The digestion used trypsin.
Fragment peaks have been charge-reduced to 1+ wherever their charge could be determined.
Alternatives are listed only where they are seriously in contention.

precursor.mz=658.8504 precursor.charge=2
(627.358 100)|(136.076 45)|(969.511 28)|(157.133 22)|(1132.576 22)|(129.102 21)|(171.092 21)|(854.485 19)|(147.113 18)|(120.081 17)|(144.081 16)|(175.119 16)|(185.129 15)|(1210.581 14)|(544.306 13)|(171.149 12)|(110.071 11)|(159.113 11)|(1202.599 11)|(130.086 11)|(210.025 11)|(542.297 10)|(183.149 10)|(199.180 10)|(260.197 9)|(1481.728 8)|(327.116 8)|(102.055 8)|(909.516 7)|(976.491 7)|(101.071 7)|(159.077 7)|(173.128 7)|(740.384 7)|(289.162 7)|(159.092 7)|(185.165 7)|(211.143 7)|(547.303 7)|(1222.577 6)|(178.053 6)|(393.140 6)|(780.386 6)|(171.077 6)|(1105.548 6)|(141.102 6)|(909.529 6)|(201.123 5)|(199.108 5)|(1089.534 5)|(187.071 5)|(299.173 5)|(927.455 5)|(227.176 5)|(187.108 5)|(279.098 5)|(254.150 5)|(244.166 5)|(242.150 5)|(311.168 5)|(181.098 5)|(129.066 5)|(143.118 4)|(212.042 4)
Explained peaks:
627.358: y6
136.076: immonium Y
969.511: y9
157.133: a2
1132.576: y10
854.485: y8
175.119: y1
185.129: b2
101.071: immonium Q
289.162: y3
393.140: int(YDN)
299.173: int(QLG)
Peptide candidates:
1. ALYDNLPQLGGR, confident, 99%
PTMs: none | Formula: C58H93N17O18 | Precursor mass error: -1.7 ppm | Intensity explained: 40%